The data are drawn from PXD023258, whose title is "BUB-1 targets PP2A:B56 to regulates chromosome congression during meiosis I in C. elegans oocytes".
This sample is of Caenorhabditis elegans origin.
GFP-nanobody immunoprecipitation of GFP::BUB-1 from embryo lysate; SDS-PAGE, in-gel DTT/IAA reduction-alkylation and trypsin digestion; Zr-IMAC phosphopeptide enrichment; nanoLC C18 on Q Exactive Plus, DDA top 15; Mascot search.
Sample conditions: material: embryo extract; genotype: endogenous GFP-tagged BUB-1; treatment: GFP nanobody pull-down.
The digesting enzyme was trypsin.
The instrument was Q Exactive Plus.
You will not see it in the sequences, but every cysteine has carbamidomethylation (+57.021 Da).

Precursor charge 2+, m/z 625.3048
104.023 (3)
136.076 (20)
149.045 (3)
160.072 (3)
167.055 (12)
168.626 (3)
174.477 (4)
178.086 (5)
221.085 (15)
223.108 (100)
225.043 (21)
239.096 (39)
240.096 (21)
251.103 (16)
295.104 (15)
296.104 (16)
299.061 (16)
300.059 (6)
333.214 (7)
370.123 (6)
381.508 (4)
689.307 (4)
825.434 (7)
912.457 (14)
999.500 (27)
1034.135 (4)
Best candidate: SYSSSYLESVK - high, 90%
Mods: none | Theoretical neutral mass: 1248.5874 Da | Precursor mass error: +6.1 ppm | Share of listed intensity explained: 49% | Backbone bonds with an ion: 4 of 10 | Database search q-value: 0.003 | Precursor neutral mass: 1248.595 Da | Residues whose order the peaks leave open: S1-Y2, S5-E8, S9-K11
What each peak is: 136.08 (Imm-Y), 223.11 (a2+), 251.10 (b2+), 333.21 (y3+), 825.43 (y7+), 912.46 (y8+), 999.50 (y9+)